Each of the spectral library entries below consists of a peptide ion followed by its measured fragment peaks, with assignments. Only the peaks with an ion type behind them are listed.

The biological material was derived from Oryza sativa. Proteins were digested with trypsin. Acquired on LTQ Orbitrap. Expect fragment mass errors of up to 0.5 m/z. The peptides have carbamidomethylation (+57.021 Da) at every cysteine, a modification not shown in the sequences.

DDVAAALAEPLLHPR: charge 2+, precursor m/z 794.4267
272.26, 8 [y2]
409.35, 21 [y3]
410.20, 6 [y3 iso1]
472.26, 4 [b5]
522.36, 6 [y4]
543.30, 16 [b6]
544.23, 5 [b6 iso1]
558.88, 8 [y10++]
628.33, 4 [a7]
638.29, 6 [b7-H2O]
656.39, 10 [b7]
679.53, 9 [y13++]
709.30, 7 [b8-H2O]
732.53, 100 [y6]
733.49, 22 [y6 iso1]
856.29, 13 [b9]
857.43, 6 [b9 iso1]
861.49, 59 [y7]
862.51, 16 [y7 iso1]
932.54, 71 [y8]
933.70, 31 [y8 iso1]
1045.59, 42 [y9]
1046.76, 15 [y9 iso1]
1116.63, 20 [y10]
1117.64, 11 [y10 iso1]
1179.59, 8 [b12]
1187.63, 4 [y11]
1188.48, 4 [y11 iso1]
1316.70, 12 [b13]
1317.60, 10 [b13 iso1]
Confidence: very high

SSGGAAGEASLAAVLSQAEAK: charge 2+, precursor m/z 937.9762
413.13, 6 [b6-H2O]
470.11, 7 [b7-H2O]
617.20, 8 [b8]
633.32, 74 [y6]
634.17, 8 [y6 iso1]
688.22, 10 [b9]
728.28, 5 [y7-H2O]
746.33, 85 [y7]
757.23, 7 [b10-H2O]
775.27, 11 [b10]
845.58, 51 [y8]
850.89, 9 [y19++]
870.32, 33 [b11-H2O]
888.40, 23 [b11]
916.48, 78 [y9]
928.70, 6 [parent-H2O++]
959.03, 5 [b12]
987.41, 100 [y10]
1012.27, 19 [b13-H2O]
1030.22, 23 [b13]
1100.40, 30 [y11]
1111.33, 34 [b14-H2O]
1129.42, 47 [b14]
1169.31, 13 [y12-H2O]
1187.62, 46 [y12]
1242.29, 74 [b15]
1258.44, 44 [y13]
1311.36, 9 [b16-H2O]
1329.23, 26 [b16]
1387.55, 12 [y14]
1444.43, 36 [y15]
1457.35, 18 [b17]
1515.45, 16 [y16]
1528.38, 31 [b18]
1639.39, 5 [b19-H2O]
1657.36, 37 [b19]
1728.52, 19 [b20]
Confidence: very high

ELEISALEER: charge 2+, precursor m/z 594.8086
225.10, 5 [b2-H2O]
243.05, 4 [b2]
304.27, 12 [y2]
354.07, 10 [b3-H2O]
372.10, 5 [b3]
433.33, 32 [y3]
467.11, 20 [b4-H2O]
485.21, 8 [b4]
486.35, 3 [b4 iso1]
546.38, 38 [y4]
554.15, 13 [b5-H2O]
617.38, 31 [y5]
686.48, 4 [y6-H2O]
704.47, 100 [y6]
756.34, 6 [b7]
817.45, 24 [y7]
885.33, 2 [b8]
946.56, 15 [y8]
Confidence: very high

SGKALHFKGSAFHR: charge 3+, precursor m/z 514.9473
175.12, 15 [y1]
273.16, 8 [b3]
312.23, 8 [y2]
344.38, 13 [b4]
426.25, 7 [b8-H2O++]
435.41, 22 [b8++]
457.25, 7 [b5]
459.28, 15 [y3]
475.54, 22 [y8++]
486.24, 24 [y13+++]
498.40, 36 [b10-H2O++]
530.28, 8 [y4]
543.15, 10 [b11++]
543.84, 27 [y9++]
594.44, 39 [b6]
600.69, 36 [y10++]
617.26, 13 [y5]
618.28, 7 [y5 iso1]
626.84, 7 [y11-H2O++]
636.03, 92 [y11++]
656.47, 8 [y6-H2O]
674.40, 100 [y6]
675.32, 8 [y6 iso1]
676.13, 13 [b13-H2O++]
699.96, 11 [y12++]
741.49, 16 [b7]
802.60, 18 [y7]
Confidence: very high